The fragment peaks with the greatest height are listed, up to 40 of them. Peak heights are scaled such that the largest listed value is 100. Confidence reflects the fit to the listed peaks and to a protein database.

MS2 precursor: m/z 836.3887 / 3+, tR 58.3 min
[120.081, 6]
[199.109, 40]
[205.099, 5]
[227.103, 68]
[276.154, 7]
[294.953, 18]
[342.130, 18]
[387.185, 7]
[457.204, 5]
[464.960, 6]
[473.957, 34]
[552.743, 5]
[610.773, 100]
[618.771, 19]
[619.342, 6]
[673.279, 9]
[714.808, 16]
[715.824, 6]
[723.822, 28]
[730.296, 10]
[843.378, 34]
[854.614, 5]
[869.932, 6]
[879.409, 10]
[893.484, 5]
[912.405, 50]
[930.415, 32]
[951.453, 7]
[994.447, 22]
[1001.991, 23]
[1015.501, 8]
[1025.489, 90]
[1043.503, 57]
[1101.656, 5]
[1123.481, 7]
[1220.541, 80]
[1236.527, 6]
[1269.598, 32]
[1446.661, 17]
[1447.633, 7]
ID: SN(+0.98)GFFHGISIPEPEDMETLEEK
Conf.: 85%
Alternatives: none close
Molecular formula: C110H163N25O40S
Calculated monoisotopic mass: 2506.1210 Da
Intensity explained: 64%
Bond coverage: 6 of 21
From protein: Cyclin-dependent kinase-like 4 (CDKL4, Q5MAI5)
Annotation: {"276.15": "y2", "879.41": "y7", "994.45": "y8", "1123.48": "y9", "1220.54": "y10", "610.77": "y10++", "723.82": "y12++", "387.19": "y3-H2O", "714.81": "y12-H2O++", "673.28": "b6-H2O", "730.30": "b7-H2O", "843.38": "b8-H2O", "930.42": "b9-H2O", "1043.50": "b10-H2O", "1269.60": "b12-H2O", "199.11": "int. PE-CO", "205.10": "int. GF", "227.10": "int. PE", "342.13": "int. PED", "120.08": "immonium F"}

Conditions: Species sampled: Homo sapiens. Proteins were cut into peptides with trypsin. The fragmentation method was HCD.